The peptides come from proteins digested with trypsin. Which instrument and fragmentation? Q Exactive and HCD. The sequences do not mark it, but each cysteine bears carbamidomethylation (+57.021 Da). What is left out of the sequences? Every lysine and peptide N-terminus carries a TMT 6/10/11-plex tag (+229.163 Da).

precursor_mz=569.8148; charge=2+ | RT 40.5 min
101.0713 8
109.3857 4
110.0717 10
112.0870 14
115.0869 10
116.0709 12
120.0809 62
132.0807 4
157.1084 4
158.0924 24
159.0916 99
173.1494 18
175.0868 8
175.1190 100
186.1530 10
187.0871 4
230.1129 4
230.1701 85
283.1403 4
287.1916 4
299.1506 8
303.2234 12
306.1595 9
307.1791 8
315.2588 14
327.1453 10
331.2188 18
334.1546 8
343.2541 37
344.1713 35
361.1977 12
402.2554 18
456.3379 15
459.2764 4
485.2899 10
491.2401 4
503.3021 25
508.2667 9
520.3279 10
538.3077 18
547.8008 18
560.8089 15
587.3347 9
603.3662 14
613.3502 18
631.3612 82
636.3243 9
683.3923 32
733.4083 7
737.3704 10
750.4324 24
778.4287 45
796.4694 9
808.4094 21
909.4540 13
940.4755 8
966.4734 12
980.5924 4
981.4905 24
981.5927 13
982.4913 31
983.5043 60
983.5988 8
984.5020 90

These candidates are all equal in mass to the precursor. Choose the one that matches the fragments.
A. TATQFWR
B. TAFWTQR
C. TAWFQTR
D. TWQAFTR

Option A, TATQFWR.

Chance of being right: 99%
Annotated peaks: 175.1190 (y1), 159.0916 (W immonium), 230.1701 (cleaved tag), 631.3612 (b4), 120.0809 (F immonium), 778.4287 (b5), 344.1713 (y2-NH3), 503.3021 (b3), 750.4324 (a5), 158.0924 (y1-NH3), 808.4094 (y6), 613.3502 (b4-H2O), 402.2554 (b2), 331.2188 (b1), 560.8089 (precursor-H2O^2), 112.0870 (R-NH3 immonium), 603.3662 (a4), 303.2234 (a1), 361.1977 (y2), 485.2899 (b3-H2O), 737.3704 (y5), 636.3243 (y4), 508.2667 (y3), 306.1595 (internal-FW-CO), 101.0713 (Q immonium), 334.1546 (internal-FW), 230.1129 (internal-TQ), 157.1084 (y1-H2O), 491.2401 (y3-NH3)